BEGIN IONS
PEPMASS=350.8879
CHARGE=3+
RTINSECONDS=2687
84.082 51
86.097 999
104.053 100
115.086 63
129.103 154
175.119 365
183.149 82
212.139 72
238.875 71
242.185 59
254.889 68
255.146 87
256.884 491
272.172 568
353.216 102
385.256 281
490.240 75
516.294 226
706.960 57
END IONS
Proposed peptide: LKVPPMLPR
Confidence: 99%
Chemical formula: C49H87N13O10S; Precursor error: -0.1 ppm; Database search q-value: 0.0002; Precursor neutral mass: 1049.642 Da; Residues the ladder does not order: L1-K2, V3-P5
Annotation:
mz,ion
84.082,immonium K-NH3
86.097,immonium L/I
104.053,immonium M
175.119,y1
242.185,b2
255.146,y2-NH3
272.172,y2
385.256,y3
516.294,y4

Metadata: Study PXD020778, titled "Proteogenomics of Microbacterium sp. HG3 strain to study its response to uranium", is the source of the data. The specimen is from Microbacterium sp. Experimental condition: strain: HG3. Protease: trypsin. MS instrument: Q Exactive HF.